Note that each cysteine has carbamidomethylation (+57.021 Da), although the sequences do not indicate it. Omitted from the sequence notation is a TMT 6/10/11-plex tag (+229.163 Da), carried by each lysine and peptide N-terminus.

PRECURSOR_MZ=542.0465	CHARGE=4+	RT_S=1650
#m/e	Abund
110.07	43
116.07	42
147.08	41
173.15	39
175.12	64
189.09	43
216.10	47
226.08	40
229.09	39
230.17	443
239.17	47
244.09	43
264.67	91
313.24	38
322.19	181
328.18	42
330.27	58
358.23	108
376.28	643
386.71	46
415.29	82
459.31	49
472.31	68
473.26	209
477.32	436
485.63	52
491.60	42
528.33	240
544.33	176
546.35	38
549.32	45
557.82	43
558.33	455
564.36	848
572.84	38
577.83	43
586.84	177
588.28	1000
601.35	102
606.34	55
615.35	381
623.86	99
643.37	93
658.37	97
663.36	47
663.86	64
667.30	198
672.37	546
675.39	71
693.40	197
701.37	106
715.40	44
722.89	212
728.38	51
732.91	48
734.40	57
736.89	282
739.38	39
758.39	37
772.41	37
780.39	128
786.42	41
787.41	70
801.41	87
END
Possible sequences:
- QDDLGKGGNEESTK 99%
Theoretical neutral mass: 2164.1580 Da
Mass error: -0.5 ppm
Explained intensity: 73%
Backbone bonds with an ion: 13 of 13
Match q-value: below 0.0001
Source protein: Superoxide dismutase [Cu-Zn] (Sod1, P08228)
Protein's organism: Mus musculus
Neutral mass: 2164.157 Da
Residues whose order the peaks leave open: none
Identified fragments: 588.28 is b3, 564.36 is y3, 376.28 is y1, 672.37 is b9++, 558.33 is b6++, 230.17 is cleaved tag, 477.32 is y2, 615.35 is b8++, 736.89 is b10++, 473.26 is b2, 693.40 is y4, 586.84 is b7++, 358.23 is b1, 701.37 is b4, 801.41 is b11++, 415.29 is GK internal, 675.39 is y4-H2O, 472.31 is GKG internal, 663.86 is b9-NH3++, 606.34 is b8-H2O++, 728.38 is b10-NH3++, 459.31 is y2-H2O, 732.91 is y10++, 663.36 is b9-H2O++, 239.17 is y2++, 216.10 is NE-CO internal, 549.32 is b6-H2O++, 244.09 is NE internal, 189.09 is ST internal, 577.83 is b7-H2O++, 226.08 is NE-H2O internal, 229.09 is GGN internal, 546.35 is y3-H2O, 758.39 is b5

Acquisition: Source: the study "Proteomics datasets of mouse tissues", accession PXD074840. Source species: Mus musculus. Sample conditions: strain: C57BL/6N; sex: male and female mixed in TMT set. Protein digestion was performed with trypsin. Measured on Orbitrap Exploris 240 (HCD).